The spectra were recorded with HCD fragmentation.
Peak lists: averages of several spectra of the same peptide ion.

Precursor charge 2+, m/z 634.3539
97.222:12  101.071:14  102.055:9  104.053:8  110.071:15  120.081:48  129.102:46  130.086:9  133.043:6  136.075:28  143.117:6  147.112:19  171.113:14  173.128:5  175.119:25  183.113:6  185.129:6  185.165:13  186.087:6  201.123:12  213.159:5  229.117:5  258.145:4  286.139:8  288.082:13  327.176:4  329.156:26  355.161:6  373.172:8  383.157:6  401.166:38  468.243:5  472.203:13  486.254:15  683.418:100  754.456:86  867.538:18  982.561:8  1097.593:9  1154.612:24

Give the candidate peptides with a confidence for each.
IGDDIAPNLIAR
Probability correct: 0.99
Also possible: none

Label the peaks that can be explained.
143.117 a2+, 171.113 b2+, 175.119 y1+, 185.129 int(IA), 201.123 int(DI-CO), 229.117 int(DI), 258.145 a3+, 286.139 b3+, 288.082 int(GDD), 373.172 a4+, 383.157 b4-H2O+, 401.166 b4+, 683.418 y6+, 754.456 y7+, 867.538 y8+, 982.561 y9+, 1097.593 y10+, 1154.612 y11+

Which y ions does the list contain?
y1, y6, y7, y8, y9, y10 and y11.

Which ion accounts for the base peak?
m/z 683.418 is due to y6+, that is, the last 6 residues (PNLIAR), charge 1+.